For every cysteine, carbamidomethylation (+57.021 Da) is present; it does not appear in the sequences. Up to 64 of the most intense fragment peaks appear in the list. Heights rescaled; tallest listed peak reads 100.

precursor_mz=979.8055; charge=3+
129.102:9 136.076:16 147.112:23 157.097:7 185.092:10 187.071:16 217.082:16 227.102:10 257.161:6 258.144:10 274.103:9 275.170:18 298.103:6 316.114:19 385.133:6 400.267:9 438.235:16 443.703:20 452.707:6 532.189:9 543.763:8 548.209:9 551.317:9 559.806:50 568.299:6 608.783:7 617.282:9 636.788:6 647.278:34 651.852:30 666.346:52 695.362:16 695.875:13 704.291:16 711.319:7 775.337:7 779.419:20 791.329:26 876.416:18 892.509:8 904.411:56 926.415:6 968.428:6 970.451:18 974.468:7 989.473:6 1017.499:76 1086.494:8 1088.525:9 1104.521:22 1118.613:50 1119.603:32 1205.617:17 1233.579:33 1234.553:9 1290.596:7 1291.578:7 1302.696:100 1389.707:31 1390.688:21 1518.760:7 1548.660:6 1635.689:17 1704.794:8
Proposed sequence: CRCAVGSILSEGEESPSPELIDLYQK (0.99)
Modifications: only the fixed ones
Calculated monoisotopic mass: 2936.3896 Da
Precursor mass error: +1.7 ppm
Share of listed intensity explained: 82%
Protein: Testis-expressed protein 264 (TEX264, Q9Y6I9)
Observed mass: 2936.395 Da
Stretches of unproven order: C1-A4, P16-S17, P18-E19
Annotation: 129.102 (y1-H2O+), 136.076 (immonium Y), 147.112 (y1+), 157.097 (int(VG)), 185.092 (int(SP)), 187.071 (int(EG)), 217.082 (int(SE)), 227.102 (int(PE)), 257.161 (y2-H2O+), 258.144 (y2-NH3+), 274.103 (int(SEG)), 275.170 (y2+), 298.103 (int(EGE-H2O)), 316.114 (int(EGE)), 438.235 (y3+), 443.703 (b8-H2O++), 452.707 (b8++), 543.763 (b10-H2O++), 548.209 (b4+), 551.317 (y4+), 559.806 (y9++), 568.299 (int(PELID)), 608.783 (b11-NH3++), 617.282 (b11++), 636.788 (b12-H2O++), 647.278 (b5+), 651.852 (y11++), 666.346 (y5+), 695.362 (y12++), 704.291 (b6+), 779.419 (y6+), 791.329 (b7+), 876.416 (a8+), 892.509 (y7+), 904.411 (b8+), 1017.499 (b9+), 1104.521 (b10+), 1118.613 (y9+), 1233.579 (b11+), 1290.596 (b12+), 1302.696 (y11+), 1389.707 (y12+), 1518.760 (y13+), 1548.660 (b14+), 1635.689 (b15+)

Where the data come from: Sample origin: Homo sapiens. Proteolysis: trypsin. Fragmentation was done with HCD.